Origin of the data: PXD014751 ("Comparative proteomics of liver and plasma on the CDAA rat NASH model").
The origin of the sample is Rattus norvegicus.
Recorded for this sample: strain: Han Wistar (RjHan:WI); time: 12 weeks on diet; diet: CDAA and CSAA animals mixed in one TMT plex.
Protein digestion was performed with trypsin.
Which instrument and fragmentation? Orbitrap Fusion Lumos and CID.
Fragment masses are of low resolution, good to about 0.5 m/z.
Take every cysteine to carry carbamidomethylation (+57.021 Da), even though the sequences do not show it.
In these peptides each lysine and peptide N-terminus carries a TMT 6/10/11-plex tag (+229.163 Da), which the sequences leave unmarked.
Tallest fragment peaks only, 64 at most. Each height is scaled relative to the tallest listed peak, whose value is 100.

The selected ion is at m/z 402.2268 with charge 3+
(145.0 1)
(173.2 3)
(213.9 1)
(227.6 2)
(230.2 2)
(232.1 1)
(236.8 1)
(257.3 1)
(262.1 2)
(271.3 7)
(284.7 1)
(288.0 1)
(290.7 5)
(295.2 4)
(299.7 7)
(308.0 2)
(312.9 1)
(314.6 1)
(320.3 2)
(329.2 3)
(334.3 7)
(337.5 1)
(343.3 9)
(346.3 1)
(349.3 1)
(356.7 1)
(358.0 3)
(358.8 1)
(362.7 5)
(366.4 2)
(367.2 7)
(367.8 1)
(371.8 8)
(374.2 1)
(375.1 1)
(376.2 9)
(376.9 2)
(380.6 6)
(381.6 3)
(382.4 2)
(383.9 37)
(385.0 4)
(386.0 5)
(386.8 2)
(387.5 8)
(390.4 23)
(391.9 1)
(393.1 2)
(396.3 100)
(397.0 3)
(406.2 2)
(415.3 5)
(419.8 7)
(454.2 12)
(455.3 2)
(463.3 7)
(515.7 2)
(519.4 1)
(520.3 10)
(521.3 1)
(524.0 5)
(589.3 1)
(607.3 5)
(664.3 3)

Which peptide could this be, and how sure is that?
HSSGGSSK (95%)

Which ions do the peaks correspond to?
b4^2 (299.7), b1 (367.2), b6^2 (371.8), y1 (376.2), precursor-H2O^3 (396.3), b7^2 (415.3), y7^2 (419.8), b2 (454.2), b2 iso1 (455.3), y2 (463.3), y4 (607.3), y5 (664.3)